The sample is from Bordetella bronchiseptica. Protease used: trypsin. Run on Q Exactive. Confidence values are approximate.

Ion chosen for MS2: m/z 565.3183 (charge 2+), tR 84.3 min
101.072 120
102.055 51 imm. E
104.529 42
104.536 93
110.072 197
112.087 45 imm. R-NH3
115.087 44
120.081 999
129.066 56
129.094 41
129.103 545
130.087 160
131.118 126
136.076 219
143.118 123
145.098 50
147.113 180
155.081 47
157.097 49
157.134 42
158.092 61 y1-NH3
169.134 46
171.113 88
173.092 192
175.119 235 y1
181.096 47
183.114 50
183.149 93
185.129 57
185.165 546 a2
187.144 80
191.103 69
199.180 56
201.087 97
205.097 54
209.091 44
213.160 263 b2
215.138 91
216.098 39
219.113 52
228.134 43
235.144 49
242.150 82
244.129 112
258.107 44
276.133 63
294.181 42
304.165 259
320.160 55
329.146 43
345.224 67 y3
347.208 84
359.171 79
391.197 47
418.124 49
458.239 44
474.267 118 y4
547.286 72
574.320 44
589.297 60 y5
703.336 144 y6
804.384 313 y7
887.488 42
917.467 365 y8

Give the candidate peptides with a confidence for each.
VIITNDEAVR [90%]